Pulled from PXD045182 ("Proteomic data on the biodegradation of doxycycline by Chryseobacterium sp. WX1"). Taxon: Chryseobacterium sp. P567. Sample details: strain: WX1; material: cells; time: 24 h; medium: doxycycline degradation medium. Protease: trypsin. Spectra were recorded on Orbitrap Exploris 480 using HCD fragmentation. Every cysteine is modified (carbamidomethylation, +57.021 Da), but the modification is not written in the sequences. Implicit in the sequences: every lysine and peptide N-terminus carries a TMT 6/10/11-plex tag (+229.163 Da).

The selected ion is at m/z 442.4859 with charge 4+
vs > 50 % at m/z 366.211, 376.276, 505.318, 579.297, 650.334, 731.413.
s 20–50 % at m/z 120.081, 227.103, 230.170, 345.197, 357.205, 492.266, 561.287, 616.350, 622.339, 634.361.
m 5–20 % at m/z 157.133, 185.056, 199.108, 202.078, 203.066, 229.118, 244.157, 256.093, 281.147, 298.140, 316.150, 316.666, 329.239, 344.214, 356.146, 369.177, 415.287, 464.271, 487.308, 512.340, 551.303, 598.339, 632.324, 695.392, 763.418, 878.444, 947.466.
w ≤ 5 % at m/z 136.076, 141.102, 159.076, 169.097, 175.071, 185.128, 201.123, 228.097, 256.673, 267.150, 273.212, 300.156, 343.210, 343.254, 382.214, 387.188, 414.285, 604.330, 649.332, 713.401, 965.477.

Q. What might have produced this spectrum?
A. DFSAIDSAPEEK
Conf.: 99%

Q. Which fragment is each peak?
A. {"650.33": "b4", "505.32": "y2", "376.28": "y1", "579.30": "b3", "731.41": "y4", "366.21": "y4 2+", "561.29": "b3-H2O", "634.36": "y3", "345.20": "b1", "492.27": "b2", "230.17": "tag ion", "227.10": "internal PE", "616.35": "y3-H2O", "120.08": "immonium F", "622.34": "a4", "357.21": "y4-H2O 2+", "199.11": "internal PE-CO", "185.06": "internal DS-H2O", "487.31": "y2-H2O", "298.14": "internal APE", "229.12": "internal ID", "464.27": "a2", "632.32": "b4-H2O", "551.30": "a3", "878.44": "b6", "947.47": "b7-H2O", "244.16": "y2-H2O 2+", "763.42": "b5", "157.13": "internal AI-CO", "316.15": "internal IDS", "203.07": "internal DS", "356.15": "internal PEE", "201.12": "internal ID-CO", "713.40": "y4-H2O", "175.07": "internal DS-CO", "387.19": "internal SAID", "965.48": "b7", "185.13": "internal AI", "300.16": "internal AID", "169.10": "internal AP", "141.10": "internal AP-CO", "159.08": "internal SA"}

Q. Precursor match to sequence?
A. The theoretical value, m/z 442.4858, yields a relative error of +0.3 ppm.

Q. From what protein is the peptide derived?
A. Elongation factor Tu (tuf, A0A1Z3W546, Chryseobacterium indologenes), residues 46 to 57 (shared; other genes: 1).

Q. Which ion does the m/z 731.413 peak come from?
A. What appears at m/z 731.413 is y4, namely the last 4 residues (PEEK), charge 1+.